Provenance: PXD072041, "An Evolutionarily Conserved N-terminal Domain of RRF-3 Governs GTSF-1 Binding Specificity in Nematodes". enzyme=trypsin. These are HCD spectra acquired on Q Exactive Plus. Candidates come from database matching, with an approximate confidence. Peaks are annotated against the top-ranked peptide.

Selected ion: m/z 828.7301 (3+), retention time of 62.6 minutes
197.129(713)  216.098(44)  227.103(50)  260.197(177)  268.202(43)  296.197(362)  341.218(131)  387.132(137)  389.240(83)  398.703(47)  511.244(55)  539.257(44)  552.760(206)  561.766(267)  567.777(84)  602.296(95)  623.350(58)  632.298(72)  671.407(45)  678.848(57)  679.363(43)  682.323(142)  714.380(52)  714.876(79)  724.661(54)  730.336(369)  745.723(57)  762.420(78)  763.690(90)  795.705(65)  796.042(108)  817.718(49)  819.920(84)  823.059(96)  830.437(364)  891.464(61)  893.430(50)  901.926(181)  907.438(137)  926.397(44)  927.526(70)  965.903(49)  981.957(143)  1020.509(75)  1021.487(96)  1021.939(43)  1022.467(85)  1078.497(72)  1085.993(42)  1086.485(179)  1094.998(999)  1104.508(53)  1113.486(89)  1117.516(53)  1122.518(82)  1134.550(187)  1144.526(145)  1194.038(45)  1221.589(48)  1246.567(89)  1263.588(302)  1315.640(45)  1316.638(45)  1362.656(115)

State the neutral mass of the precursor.
2483.168 Da, the result of (m/z minus 1.00728) times 3.

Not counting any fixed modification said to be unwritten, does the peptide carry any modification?
Yes, the peptide carries carbamidomethylation on C6.

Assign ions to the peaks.
260.197 -> y(2) +IK; 389.240 -> y(3) +E; 762.420 -> y(6) +NMK; 891.464 -> y(7) +E; 1020.509 -> y(8) +E; 1134.550 -> y(9) +N; 567.777 -> y(9)++; 1263.588 -> y(10) +E; 632.298 -> y(10)++; 1362.656 -> y(11) +V; 901.926 -> y(15)++; 981.957 -> y(16)++ +C(cam); 1094.998 -> y(18)++ +PE; 730.336 -> y(18)+++; 1144.526 -> y(19)++ +V; 795.705 -> y(20)+++ +P; 197.129 -> b(2) +VP; 296.197 -> b(3) +V; 682.323 -> b(6) +PEC(cam); 907.438 -> b(8) +PQ; 1021.487 -> b(9) +N; 1122.518 -> b(10) +T; 1221.589 -> b(11) +V; 1117.516 -> y(9)-NH3; 1246.567 -> y(10)-NH3; 893.430 -> y(15)-NH3++; 1085.993 -> y(18)-H2O++; 1086.485 -> y(18)-NH3++; 1104.508 -> b(10)-H2O; 268.202 -> a(3); 823.059 -> prec-NH3+++; 216.098 -> internal NT; 227.103 -> internal PE; 387.132 -> internal PEC(cam); 796.042 -> y(20)+++ isotope

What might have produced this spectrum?
VPVPEC(cam)PQNTVENEENMKEIK [95%]